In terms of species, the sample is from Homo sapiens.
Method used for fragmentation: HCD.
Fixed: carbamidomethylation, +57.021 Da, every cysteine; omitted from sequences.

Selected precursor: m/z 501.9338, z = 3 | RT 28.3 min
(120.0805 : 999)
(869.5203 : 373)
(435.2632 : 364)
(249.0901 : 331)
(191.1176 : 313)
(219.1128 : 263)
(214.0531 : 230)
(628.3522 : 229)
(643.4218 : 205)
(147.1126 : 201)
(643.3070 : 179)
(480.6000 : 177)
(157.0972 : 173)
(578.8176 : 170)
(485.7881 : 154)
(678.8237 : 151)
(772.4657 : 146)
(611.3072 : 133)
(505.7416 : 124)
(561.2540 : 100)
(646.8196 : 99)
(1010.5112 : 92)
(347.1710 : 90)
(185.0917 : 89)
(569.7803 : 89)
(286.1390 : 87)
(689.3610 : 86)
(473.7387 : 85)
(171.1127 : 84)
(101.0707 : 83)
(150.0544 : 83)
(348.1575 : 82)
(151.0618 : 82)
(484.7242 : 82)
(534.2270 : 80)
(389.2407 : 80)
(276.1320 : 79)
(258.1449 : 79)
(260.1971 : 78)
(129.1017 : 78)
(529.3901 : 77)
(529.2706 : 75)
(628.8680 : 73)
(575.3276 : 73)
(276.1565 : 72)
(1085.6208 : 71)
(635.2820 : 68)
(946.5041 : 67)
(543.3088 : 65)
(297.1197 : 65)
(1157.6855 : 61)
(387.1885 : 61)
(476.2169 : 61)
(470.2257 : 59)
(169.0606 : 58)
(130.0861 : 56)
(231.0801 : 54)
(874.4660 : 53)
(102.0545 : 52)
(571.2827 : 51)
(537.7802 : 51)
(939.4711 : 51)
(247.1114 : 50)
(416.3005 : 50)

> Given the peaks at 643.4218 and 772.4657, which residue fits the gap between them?
The peaks are 129.0439 apart, matching glutamate (E) with residue mass 129.0426.

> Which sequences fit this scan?
  TM(+15.99)VADTPENLRLK (99%)

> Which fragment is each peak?
Imm-E 102.0545
y1-H2O 129.1017
y1-NH3 130.0861
y1 147.1126
b2-CH4SO 185.0917
b2-H2O 231.0801
b2 249.0901
y2 260.1971
int VAD 286.1390
b3 348.1575
int VADT 387.1885
y3 416.3005
y7++ 435.2632
b5-CH4SO 470.2257
precursor-CH4SO+++ 480.6000
y8++ 485.7881
y4 529.3901
b5 534.2270
y9++ 543.3088
y10++ 578.8176
y11++ 628.3522
y5 643.4218
y6 772.4657
y7 869.5203

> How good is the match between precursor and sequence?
+2.2 ppm, based on a calculated m/z of 501.9327.